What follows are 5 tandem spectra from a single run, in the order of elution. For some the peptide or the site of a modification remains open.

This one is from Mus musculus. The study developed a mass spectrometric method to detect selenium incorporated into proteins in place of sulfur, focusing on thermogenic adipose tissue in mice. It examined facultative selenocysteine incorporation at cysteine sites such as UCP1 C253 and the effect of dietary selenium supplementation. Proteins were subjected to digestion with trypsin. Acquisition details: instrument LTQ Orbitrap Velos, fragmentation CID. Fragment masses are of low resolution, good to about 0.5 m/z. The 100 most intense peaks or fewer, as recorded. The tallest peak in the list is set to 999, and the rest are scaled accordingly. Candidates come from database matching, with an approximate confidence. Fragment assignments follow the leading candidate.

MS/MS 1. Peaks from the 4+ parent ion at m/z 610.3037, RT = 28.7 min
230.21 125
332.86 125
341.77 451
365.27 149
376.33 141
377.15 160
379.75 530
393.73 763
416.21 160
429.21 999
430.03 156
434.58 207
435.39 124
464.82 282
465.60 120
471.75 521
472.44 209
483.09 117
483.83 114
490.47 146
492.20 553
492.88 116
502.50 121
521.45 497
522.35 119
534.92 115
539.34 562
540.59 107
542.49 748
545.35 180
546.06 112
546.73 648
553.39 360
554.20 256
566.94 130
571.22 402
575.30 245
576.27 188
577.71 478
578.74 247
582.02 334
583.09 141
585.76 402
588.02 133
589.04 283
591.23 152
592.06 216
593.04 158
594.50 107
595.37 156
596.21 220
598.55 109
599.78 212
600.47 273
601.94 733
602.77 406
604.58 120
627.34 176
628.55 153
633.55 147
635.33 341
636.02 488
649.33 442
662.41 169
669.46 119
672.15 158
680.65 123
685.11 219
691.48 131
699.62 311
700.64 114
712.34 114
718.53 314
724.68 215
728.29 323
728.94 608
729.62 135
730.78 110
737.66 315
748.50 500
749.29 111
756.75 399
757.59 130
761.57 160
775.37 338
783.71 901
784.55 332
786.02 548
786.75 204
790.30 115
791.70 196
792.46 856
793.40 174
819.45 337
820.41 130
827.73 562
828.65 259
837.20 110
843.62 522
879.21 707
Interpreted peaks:
m/z 376.33: y1 +K(tmt)
m/z 635.33: y8++
m/z 728.29: y9++ +W
m/z 786.02: y10++ +D
m/z 843.62: y11++ +D
m/z 879.21: y12++ +A
m/z 416.21: b2 +(tmt)-AN(deam)
m/z 553.39: b3 +H
m/z 341.77: b4++ +E
m/z 492.20: b7++ +ADD
m/z 585.76: b8++ +W
m/z 699.62: b9++ +C(nem)
Peptide: (tmt)-AN(deam)HEADDWC(nem)VPSREPK(tmt)
Estimated confidence: 95%
Runners-up: none

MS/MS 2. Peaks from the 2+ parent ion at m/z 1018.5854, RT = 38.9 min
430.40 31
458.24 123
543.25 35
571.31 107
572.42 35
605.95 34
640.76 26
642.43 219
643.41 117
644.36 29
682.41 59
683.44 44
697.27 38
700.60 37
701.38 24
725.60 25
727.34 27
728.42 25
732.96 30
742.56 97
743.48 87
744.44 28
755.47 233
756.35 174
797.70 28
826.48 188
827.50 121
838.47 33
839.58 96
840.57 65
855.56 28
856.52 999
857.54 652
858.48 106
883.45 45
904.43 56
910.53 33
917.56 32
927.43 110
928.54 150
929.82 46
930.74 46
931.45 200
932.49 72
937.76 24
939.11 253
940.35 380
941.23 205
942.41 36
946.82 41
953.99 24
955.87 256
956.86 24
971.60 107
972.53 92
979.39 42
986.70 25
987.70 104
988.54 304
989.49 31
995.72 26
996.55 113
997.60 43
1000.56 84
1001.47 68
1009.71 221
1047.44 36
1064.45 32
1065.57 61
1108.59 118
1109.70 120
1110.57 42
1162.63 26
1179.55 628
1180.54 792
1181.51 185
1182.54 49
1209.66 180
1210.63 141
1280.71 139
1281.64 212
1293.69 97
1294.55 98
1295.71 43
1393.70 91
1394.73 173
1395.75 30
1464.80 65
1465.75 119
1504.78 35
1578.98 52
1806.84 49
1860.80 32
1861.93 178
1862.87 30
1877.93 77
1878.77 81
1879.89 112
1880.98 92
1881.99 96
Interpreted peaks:
m/z 742.56: y4
m/z 856.52: y5 +N
m/z 971.60: y6 +D
m/z 1108.59: y7 +H
m/z 1209.66: y8 +T
m/z 1280.71: y9 +A
m/z 1393.70: y10 +L
m/z 1464.80: y11 +A
m/z 732.96: y11++
m/z 458.24: b1 +(tmt)-C(nem)
m/z 571.31: b2 +L
m/z 642.43: b3 +A
m/z 755.47: b4 +L
m/z 826.48: b5 +A
m/z 927.43: b6 +T
m/z 1064.45: b7 +H
m/z 1179.55: b8 +D
m/z 1293.69: b9 +N
m/z 838.47: y5-H2O
m/z 839.58: y5-NH3
m/z 910.53: b6-NH3
m/z 543.25: a2
m/z 727.34: a4
m/z 572.42: b2 M+1
m/z 643.41: b3 M+1
m/z 827.50: b5 M+1
m/z 840.57: y5-NH3 M+1
m/z 857.54: y5 M+1
m/z 1210.63: y8 M+1
m/z 1294.55: b9 M+1
Peptide: (tmt)-C(nem)LALATHDNPLK(tmt)R selected as M+1
Estimated confidence: 99%
Runners-up: none

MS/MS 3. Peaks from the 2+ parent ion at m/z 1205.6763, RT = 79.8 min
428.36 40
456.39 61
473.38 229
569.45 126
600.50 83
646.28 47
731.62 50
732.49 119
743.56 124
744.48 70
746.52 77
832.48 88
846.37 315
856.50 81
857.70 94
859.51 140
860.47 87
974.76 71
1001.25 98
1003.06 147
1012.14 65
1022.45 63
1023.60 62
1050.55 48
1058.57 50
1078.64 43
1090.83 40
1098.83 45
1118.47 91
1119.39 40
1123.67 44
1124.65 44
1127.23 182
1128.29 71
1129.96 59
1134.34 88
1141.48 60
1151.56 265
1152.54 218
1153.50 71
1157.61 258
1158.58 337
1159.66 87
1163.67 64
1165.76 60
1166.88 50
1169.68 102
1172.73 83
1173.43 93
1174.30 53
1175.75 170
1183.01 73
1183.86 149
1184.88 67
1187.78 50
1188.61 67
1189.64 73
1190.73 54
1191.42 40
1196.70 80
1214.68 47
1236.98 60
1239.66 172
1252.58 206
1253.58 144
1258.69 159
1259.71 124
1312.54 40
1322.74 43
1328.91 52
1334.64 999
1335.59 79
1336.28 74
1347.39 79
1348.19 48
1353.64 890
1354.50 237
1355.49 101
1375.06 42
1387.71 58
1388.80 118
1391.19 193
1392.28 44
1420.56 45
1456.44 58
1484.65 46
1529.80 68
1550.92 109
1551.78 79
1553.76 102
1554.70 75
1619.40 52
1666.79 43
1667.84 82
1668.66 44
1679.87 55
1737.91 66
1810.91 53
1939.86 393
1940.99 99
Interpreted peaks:
m/z 646.28: y3 +NK(tmt)R
m/z 743.56: y4 +P
m/z 856.50: y5 +L
m/z 1157.61: y8 +PGF
m/z 1258.69: y9 +T
m/z 1387.71: y10 +E
m/z 1550.92: y11 +Y
m/z 600.50: b4
m/z 859.51: b6 +MQ
m/z 1022.45: b7 +Y
m/z 1151.56: b8 +E
m/z 1252.58: b9 +T
m/z 1553.76: b12 +PGF
m/z 1666.79: b13 +L
m/z 744.48: y4 M+1
m/z 860.47: b6 M+1
m/z 1152.54: b8 M+1
m/z 1253.58: b9 M+1
m/z 1259.71: y9 M+1
m/z 1551.78: y11 M+1
m/z 1554.70: b12 M+1
Peptide: (tmt)-LGSLMQYETPGFLPNK(tmt)R selected as M+1
Estimated confidence: 60%
Runners-up: (tmt)-LGSLMQYETPGFLPN(deam)K(tmt)R, probability 20%; (tmt)-LGSLMQ(deam)YETPGFLPNK(tmt)R, probability 10%
The 1 Da shift has two readings: isotope or deamidation.

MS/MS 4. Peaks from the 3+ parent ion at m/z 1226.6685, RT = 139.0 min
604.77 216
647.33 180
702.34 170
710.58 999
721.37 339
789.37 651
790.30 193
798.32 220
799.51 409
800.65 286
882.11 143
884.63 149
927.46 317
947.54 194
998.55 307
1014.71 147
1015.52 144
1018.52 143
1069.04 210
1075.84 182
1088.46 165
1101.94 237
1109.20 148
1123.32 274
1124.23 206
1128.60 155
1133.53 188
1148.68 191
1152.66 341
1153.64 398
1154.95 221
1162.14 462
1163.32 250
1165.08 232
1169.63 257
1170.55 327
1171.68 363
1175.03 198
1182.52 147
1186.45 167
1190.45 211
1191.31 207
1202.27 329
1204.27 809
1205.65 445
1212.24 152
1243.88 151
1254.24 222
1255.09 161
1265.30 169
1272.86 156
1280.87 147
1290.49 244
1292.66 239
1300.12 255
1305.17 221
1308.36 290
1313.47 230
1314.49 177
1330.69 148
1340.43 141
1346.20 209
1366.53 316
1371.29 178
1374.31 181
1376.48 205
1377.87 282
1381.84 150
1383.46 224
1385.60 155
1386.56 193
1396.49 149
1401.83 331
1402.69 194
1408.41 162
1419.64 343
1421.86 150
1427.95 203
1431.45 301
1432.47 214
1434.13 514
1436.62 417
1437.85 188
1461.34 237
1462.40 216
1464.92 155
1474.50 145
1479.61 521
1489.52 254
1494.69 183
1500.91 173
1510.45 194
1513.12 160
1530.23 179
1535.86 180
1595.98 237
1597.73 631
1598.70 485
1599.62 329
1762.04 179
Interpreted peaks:
m/z 702.34: y4
m/z 789.37: y5 +S
m/z 1597.73: y12
m/z 799.51: y12++
m/z 884.63: y14++ +GI
m/z 1376.48: y24++
m/z 927.46: b7
m/z 998.55: b8 +A
m/z 1170.55: b10 +TA
m/z 1152.66: b10-H2O
m/z 1182.52: y8-H2O or b22++
m/z 790.30: y5 M+1
m/z 1598.70: y12 M+1
Peptide: (tmt)-EVTVLGVATAPTQVLSN(deam)GIPVSNFTYSPDNK(tmt)
Estimated confidence: 60%
Runners-up: (tmt)-EVTVLGVATAPTQVLSNGIPVSNFTYSPDNK(tmt) selected as M+1, probability 10%

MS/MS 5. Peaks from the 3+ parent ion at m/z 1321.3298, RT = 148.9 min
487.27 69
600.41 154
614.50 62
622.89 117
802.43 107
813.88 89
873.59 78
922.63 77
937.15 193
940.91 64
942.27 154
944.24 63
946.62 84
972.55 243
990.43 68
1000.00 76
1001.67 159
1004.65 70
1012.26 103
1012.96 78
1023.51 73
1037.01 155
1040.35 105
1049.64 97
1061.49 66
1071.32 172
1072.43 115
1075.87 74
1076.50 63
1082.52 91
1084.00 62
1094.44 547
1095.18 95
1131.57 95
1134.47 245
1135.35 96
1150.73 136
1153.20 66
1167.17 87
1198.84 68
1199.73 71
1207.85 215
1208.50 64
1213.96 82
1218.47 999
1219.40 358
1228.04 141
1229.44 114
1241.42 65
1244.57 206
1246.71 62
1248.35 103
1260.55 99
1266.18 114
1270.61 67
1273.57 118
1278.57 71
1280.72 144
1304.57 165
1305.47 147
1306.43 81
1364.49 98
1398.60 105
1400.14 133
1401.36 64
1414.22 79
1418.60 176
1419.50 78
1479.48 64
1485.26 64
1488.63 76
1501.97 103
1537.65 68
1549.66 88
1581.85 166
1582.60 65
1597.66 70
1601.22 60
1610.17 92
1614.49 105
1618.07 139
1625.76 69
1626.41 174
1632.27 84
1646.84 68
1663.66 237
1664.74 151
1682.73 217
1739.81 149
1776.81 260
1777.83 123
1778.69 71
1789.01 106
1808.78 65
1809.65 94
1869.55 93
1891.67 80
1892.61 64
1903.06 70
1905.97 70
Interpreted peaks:
m/z 802.43: y7
m/z 1131.57: y9 +C(nem)T
m/z 1218.47: y10 +S
m/z 1305.47: y11 +S
m/z 1418.60: y12 +L
m/z 1095.18: y20++
m/z 1581.85: y26++
m/z 487.27: b3 +(tmt)-SAV
m/z 600.41: b4 +L
m/z 622.89: b8++
m/z 813.88: b11++ +PGC(nem)
m/z 1094.44: b17++
m/z 1150.73: b18++ +I
m/z 1273.57: y22-H2O++
m/z 972.55: b14++ or y17-H2O++
m/z 1219.40: y10 M+1
m/z 1306.43: y11 M+1
m/z 1419.50: y12 M+1
Peptide: (tmt)-SAVLISSK(tmt)PGC(nem)FVAGADIN(-nh3)M(ox)LSSC(nem)TTPQEATR
Estimated confidence: 70%
Runners-up: none